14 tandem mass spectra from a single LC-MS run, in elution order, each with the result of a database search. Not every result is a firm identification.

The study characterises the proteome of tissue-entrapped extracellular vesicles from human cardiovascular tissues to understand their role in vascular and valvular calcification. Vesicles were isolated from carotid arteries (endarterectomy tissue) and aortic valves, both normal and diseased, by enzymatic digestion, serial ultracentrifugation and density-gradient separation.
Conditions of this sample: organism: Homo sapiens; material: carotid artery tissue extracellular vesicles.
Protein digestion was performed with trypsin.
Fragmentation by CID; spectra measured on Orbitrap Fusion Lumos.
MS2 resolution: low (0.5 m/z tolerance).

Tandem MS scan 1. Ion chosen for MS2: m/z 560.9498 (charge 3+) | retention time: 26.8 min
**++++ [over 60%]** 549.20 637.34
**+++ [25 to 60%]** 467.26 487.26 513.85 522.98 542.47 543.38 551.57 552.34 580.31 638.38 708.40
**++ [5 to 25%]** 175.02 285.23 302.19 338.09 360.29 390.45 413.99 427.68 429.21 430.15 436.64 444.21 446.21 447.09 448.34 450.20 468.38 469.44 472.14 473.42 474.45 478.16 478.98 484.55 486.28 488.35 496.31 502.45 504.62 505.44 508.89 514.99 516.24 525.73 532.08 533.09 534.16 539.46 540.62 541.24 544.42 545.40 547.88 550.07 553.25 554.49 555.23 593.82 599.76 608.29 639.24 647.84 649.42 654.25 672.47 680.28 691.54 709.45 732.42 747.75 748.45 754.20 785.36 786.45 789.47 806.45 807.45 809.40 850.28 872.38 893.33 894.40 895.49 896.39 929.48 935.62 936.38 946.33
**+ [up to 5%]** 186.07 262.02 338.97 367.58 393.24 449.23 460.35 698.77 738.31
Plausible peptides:
  FTHAVTQSTAGLEYR - 0.99
PTMs: none
Monoisotopic mass: 1679.8267 Da
Bonds covered: 7 of 14
Precursor neutral mass: 1679.828 Da
Peak assignments:
338.09: y2
467.26: y3
580.31: y4
637.34: y5
708.40: y6
809.40: y7
896.39: y8
785.36: b7
393.24: b7^2
872.38: b8
487.26: b9^2
522.98: b10^2
551.57: b11^2
608.29: b12^2
672.47: b13^2
450.20: y3-17
513.85: b10-18^2
542.47: b11-18^2
638.38: y5 iso1

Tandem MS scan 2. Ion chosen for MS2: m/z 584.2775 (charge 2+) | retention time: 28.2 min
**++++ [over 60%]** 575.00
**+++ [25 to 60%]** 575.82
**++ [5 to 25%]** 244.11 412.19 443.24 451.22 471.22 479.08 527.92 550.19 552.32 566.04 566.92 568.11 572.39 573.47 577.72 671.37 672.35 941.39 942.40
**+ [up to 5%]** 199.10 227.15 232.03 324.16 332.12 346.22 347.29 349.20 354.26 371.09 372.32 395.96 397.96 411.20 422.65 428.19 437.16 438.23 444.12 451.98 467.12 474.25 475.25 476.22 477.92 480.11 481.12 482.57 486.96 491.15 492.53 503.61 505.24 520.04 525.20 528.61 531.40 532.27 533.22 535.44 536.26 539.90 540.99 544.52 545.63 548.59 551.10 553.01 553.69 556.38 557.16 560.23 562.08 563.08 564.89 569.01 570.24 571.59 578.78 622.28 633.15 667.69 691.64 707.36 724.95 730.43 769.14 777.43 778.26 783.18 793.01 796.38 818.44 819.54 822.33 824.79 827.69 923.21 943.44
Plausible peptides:
  ILN[Deamidated]GM[Oxidation]FENGR - 0.90
PTMs: deamidation on N3 and oxidation on M5
Monoisotopic mass: 1166.5390 Da
Bonds covered: 4 of 9
Precursor neutral mass: 1166.540 Da
Peak assignments:
622.28: y5
941.39: y8
471.22: y8^2
527.92: y9^2
227.15: b2
822.33: b7
199.10: a2
575.00: p-18^2
942.40: y8 iso1

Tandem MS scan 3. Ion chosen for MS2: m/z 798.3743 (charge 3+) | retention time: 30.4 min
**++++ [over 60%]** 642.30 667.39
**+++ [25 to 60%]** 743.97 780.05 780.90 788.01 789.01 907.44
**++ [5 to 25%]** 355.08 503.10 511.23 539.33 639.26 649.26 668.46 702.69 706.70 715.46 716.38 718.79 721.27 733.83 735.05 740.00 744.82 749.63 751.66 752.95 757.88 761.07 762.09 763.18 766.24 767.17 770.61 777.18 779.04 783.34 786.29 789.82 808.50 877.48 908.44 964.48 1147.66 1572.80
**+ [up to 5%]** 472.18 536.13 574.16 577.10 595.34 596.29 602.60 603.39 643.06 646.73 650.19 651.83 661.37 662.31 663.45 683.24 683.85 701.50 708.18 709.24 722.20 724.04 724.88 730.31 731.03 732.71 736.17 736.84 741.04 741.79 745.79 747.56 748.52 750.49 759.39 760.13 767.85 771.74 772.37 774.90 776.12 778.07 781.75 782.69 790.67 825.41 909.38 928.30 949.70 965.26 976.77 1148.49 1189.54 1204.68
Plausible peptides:
  TGP[Oxidation]P[Oxidation]GPP[Oxidation]GVVGPQGPTGETGPM[Oxidation]GER - 0.20
  TGPP[Oxidation]GP[Oxidation]P[Oxidation]GVVGPQGPTGETGPM[Oxidation]GER - 0.15
The site of the modification is ambiguous.
Precursor neutral mass: 2392.101 Da
Peak assignments for the first candidate:
662.31: y6
715.46: y14^2
743.97: y15^2
539.33: b6
709.24: b8
808.50: b9
907.44: b10
964.48: b11
1189.54: b13
751.66: b17^2
735.05: y15-18^2
511.23: a6
908.44: b10 iso1

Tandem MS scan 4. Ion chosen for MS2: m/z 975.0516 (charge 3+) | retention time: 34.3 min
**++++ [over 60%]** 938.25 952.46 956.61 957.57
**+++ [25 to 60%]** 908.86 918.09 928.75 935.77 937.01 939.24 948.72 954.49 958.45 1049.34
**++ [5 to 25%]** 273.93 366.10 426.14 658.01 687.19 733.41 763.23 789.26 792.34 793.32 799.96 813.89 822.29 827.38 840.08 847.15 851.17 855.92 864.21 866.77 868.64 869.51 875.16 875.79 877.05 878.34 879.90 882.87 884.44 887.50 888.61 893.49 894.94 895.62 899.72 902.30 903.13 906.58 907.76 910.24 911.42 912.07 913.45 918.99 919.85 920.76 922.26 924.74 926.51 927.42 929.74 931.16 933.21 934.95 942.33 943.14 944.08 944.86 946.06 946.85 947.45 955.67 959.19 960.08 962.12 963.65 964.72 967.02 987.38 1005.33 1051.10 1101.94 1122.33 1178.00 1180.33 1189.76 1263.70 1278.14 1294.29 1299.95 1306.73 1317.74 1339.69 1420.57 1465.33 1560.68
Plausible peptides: unidentified
Precursor neutral mass: 2922.133 Da

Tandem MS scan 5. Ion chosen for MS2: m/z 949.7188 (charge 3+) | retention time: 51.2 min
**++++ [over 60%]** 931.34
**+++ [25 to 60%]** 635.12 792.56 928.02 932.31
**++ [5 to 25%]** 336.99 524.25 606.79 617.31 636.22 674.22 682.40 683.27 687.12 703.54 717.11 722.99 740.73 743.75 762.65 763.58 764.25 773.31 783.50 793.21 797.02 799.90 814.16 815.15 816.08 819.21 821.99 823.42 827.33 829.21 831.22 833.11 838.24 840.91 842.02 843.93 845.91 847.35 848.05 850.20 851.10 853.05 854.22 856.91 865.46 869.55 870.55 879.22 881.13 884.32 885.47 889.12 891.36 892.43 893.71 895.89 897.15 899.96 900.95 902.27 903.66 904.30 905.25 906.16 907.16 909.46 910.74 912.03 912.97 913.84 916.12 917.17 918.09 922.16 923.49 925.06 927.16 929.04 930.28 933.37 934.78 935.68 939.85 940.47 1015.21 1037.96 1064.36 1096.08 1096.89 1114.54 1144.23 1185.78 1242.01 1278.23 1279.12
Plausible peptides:
  NVTDPTCPSLSPGVSQCFPDCVCEDAY - 0.60
Precursor neutral mass: 2846.135 Da
Peak assignments:
917.17: y8
792.56: b16^2
843.93: b17^2

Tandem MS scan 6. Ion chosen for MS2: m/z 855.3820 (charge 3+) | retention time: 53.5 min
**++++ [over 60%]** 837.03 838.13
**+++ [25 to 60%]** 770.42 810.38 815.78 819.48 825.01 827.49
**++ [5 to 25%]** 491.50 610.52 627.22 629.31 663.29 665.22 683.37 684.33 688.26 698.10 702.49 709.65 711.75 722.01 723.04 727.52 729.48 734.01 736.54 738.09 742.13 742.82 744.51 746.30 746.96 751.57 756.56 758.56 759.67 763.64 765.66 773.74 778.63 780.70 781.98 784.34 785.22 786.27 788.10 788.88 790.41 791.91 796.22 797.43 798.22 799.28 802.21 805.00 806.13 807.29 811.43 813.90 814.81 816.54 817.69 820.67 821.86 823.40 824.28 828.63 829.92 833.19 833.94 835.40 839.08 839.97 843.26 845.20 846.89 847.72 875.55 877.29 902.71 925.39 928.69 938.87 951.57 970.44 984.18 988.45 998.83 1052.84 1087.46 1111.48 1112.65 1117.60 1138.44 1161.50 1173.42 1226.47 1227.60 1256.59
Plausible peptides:
  DSKDEDGKIVSYDWDFGDGATSR with an M+1 precursor - 0.90
PTMs: none
Monoisotopic mass: 2562.1147 Da
Bonds covered: 8 of 22
Precursor neutral mass: 2563.124 Da (M+1 peak)
Peak assignments:
663.29: y7
810.38: y8
925.39: y9
1111.48: y10
1226.47: y11
875.55: b8
988.45: b9
1087.46: b10
819.48: b14^2
811.43: y8 iso1
1227.60: y11 iso1

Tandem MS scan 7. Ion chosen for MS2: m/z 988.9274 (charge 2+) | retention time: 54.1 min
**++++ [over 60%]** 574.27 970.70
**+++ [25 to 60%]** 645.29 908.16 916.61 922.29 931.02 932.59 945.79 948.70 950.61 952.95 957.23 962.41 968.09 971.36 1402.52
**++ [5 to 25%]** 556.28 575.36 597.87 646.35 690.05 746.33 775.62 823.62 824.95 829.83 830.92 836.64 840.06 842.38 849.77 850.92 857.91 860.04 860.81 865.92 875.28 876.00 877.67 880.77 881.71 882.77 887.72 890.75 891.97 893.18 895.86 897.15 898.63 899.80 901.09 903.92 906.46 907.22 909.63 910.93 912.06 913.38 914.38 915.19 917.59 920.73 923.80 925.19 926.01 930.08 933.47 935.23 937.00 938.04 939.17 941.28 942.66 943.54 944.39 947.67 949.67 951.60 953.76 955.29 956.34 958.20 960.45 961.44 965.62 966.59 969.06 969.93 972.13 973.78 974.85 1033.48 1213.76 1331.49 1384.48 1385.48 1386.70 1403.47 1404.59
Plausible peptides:
  DYSESSNFNWTAPTSGGR with an M+1 precursor - 0.90
PTMs: none
Monoisotopic mass: 1974.8344 Da
Bonds covered: 4 of 17
Precursor neutral mass: 1975.840 Da (M+1 peak)
Peak assignments:
574.27: y6
645.29: y7
746.33: y8
932.59: y9
1331.49: b11
1402.52: b12
913.38: b8-17
1384.48: b12-18
575.36: y6 iso1
646.35: y7 iso1
933.47: y9 iso1
1403.47: b12 iso1

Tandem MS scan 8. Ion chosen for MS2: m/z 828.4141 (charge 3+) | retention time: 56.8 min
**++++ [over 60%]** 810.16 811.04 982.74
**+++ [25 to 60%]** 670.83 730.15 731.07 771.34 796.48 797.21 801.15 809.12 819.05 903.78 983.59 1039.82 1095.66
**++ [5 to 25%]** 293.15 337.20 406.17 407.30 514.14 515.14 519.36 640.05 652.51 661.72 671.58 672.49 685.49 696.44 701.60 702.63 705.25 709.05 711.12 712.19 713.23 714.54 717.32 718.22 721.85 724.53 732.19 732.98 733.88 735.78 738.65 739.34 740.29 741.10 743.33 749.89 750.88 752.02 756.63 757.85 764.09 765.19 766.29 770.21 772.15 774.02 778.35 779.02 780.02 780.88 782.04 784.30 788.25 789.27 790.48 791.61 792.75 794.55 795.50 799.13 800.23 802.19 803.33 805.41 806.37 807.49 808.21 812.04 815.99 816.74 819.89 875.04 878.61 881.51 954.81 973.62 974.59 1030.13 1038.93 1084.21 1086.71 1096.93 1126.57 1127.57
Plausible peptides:
  YELLGTGFTELNENPGAQSASKR with an M+1 precursor - 0.55
Precursor neutral mass: 2482.220 Da (M+1 peak)
Peak assignments:
750.88: y14^2
875.04: y16^2
982.74: y19^2
1095.66: y21^2
731.07: y21^3
293.15: b2
406.17: b3
519.36: b4
881.51: b8
791.61: b14^2
903.78: y17^2 or b17^2

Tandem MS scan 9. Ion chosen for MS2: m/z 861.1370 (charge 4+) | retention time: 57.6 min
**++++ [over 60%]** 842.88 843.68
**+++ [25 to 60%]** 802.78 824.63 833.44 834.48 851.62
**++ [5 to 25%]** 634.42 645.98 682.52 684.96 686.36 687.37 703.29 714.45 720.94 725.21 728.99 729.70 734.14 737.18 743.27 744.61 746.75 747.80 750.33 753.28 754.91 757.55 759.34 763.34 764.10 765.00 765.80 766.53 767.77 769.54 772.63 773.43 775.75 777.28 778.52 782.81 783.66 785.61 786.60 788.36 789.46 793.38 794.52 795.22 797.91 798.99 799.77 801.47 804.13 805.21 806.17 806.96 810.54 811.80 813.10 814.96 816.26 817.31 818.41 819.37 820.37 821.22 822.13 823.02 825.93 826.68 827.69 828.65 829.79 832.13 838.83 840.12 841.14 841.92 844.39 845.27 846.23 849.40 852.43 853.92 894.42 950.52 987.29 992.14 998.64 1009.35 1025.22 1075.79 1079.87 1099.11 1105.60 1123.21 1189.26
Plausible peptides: unassigned
Precursor neutral mass: 3440.519 Da

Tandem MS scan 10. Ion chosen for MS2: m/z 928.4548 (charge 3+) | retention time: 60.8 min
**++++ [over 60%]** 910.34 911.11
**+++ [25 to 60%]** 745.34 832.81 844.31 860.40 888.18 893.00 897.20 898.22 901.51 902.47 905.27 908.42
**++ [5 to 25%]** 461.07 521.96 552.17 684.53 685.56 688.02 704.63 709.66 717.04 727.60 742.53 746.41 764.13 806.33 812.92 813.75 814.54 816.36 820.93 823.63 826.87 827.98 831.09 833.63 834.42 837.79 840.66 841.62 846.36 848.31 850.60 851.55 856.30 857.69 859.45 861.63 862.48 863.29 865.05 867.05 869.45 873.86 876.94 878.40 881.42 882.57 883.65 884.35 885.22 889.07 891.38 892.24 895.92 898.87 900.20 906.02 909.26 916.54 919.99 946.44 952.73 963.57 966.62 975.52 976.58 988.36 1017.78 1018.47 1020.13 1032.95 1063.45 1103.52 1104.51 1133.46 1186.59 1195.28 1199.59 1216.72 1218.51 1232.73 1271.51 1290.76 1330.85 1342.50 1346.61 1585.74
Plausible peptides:
  VNDKYELLGTGFTELN[Deamidated]ENPGAQSASK - 0.80
  VNDKYELLGTGFTELNEN[Deamidated]PGAQSASK - 0.10
The site of the modification is ambiguous.
Precursor neutral mass: 2782.343 Da
Peak assignments for the first candidate:
745.34: y8
859.45: y9
988.36: y10
1103.52: y11
1216.72: y12
905.27: y18^2
975.52: b8
1133.46: b10
1020.13: b18^2
1199.59: y12-17
746.41: y8 iso1
976.58: b8 iso1
1104.51: y11 iso1

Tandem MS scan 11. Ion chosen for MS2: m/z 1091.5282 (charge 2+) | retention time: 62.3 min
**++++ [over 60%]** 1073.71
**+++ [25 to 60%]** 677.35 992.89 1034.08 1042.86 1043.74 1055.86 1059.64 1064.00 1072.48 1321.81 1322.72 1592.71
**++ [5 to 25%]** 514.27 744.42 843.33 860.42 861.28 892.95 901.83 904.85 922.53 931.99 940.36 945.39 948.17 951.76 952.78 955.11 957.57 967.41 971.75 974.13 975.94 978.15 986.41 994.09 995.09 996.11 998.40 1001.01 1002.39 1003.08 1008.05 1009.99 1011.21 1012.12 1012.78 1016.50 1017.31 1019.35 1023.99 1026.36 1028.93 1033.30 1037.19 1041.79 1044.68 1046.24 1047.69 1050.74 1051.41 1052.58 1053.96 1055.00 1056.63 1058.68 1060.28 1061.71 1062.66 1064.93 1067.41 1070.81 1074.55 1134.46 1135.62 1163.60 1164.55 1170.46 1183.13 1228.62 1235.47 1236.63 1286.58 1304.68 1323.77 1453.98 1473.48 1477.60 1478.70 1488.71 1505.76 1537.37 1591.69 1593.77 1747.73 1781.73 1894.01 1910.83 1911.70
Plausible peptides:
  FNTNINGVSTDN[Deamidated]GGLYIEPR - 0.85
PTMs: deamidation on N12
Monoisotopic mass: 2181.0338 Da
Bonds covered: 10 of 19
Precursor neutral mass: 2181.042 Da
Peak assignments:
514.27: y4
677.35: y5
1019.35: y9
1134.46: y10
1235.47: y11
1322.72: y12
1478.70: y14
1592.71: y15
860.42: b8
1163.60: b11
1505.76: b15
1781.73: b17
1910.83: b18
1002.39: y9-17
1304.68: y12-18
744.42: b7-17
843.33: b8-17
1488.71: b15-17
1894.01: b18-17
861.28: b8 iso1
1323.77: y12 iso1
1593.77: y15 iso1
1911.70: b18 iso1

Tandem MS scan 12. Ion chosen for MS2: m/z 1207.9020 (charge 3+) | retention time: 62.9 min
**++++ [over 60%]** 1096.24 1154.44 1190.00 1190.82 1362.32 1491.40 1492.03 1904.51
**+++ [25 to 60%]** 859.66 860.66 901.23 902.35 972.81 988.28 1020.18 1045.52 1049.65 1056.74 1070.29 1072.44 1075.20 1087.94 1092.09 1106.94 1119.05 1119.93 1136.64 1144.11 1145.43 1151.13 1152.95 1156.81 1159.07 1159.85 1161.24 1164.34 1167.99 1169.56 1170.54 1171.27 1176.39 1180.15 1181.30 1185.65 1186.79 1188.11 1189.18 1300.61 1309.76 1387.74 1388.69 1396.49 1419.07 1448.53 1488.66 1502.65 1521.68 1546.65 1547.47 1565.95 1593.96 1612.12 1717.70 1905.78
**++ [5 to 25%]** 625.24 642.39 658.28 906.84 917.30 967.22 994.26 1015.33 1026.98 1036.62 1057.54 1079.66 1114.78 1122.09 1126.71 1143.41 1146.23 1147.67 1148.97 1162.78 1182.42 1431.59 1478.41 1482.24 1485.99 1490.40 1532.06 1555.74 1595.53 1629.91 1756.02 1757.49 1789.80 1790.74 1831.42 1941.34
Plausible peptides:
  VDN[Deamidated]ALQSGN[Deamidated]SQESVTEQDSKDSTYSLSSTLTLSK - 0.40
  VDNALQ[Deamidated]SGN[Deamidated]SQESVTEQDSKDSTYSLSSTLTLSK - 0.25
  VDN[Deamidated]ALQSGNSQ[Deamidated]ESVTEQDSKDSTYSLSSTLTLSK - 0.05
  VDN[Deamidated]ALQ[Deamidated]SGNSQESVTEQDSKDSTYSLSSTLTLSK - 0.05
The site of the modification is ambiguous.
Precursor neutral mass: 3620.684 Da
Peak assignments for the first candidate:
1036.62: y10
1300.61: y12
1387.74: y13
1502.65: y14
1717.70: y16
859.66: y16^2
917.30: y17^2
1045.52: y19^2
1096.24: y20^2
1145.43: y21^2
1189.18: y22^2
1419.07: y26^2
994.26: y28^3
642.39: b6
901.23: b9
988.28: b10
1431.59: b14
1789.80: b17
625.24: b6-17
1136.64: y32^3 or y21-18^2
1790.74: b17 iso1

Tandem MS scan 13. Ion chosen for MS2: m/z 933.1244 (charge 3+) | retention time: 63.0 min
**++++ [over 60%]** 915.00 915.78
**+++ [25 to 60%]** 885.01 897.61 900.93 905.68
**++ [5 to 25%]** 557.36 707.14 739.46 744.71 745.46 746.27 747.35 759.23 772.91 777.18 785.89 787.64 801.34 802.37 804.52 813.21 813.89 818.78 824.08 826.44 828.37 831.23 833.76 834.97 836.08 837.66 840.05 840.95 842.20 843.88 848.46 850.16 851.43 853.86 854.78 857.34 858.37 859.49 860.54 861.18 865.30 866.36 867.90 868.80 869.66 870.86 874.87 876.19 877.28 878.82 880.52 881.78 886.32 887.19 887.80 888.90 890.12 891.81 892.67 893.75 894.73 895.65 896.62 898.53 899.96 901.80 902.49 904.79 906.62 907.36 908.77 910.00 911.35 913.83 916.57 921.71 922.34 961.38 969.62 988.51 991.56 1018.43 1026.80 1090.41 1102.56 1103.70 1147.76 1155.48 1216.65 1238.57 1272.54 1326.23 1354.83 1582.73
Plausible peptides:
  IN[Deamidated]DKYELLGTGFTELNENPGAQSASK - 0.35
  INDKYELLGTGFTELN[Deamidated]ENPGAQSASK - 0.25
The site of the modification is ambiguous.
Precursor neutral mass: 2796.351 Da
Peak assignments for the first candidate:
745.46: y8
859.49: y9
988.51: y10
1102.56: y11
876.19: y17^2
857.34: y24^3
1582.73: b14
848.46: b15^2
905.68: b16^2
1326.23: b25^2
895.65: y25^3 or y18-18^2
860.54: y9 iso1

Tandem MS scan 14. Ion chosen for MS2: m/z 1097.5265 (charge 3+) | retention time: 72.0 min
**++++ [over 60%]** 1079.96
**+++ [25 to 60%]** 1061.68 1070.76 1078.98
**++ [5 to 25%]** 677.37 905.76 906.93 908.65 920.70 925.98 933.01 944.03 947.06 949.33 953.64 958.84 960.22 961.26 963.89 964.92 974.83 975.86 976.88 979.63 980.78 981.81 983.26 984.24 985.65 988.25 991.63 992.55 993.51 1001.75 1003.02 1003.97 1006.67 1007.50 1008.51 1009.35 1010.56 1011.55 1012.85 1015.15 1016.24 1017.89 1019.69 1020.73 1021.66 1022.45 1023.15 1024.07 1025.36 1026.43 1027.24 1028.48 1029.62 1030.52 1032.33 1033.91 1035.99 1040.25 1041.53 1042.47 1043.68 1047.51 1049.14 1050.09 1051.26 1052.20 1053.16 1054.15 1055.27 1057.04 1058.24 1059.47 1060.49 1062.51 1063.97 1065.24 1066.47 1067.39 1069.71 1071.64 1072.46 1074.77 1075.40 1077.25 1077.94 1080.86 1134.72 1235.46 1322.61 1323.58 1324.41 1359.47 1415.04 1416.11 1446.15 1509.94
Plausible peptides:
  IFNSPEEYKFNTNIN[Deamidated]GVSTDN[Deamidated]GGLYIEPR - 0.30
  IFNSPEEYKFNTNINGVSTDN[Deamidated]GGLYIEPR with an M+1 precursor - 0.05
  IFNSPEEYKFNTN[Deamidated]INGVSTDN[Deamidated]GGLYIEPR - 0.05
  IFNSPEEYKFN[Deamidated]TNINGVSTDN[Deamidated]GGLYIEPR - 0.05
Precursor neutral mass: 3289.558 Da
Peak assignments for the first candidate:
677.37: y5
1134.72: y10
1235.46: y11
1322.61: y12
1078.98: b19^2
1019.69: y9 or b18-18^2
1323.58: y12 iso1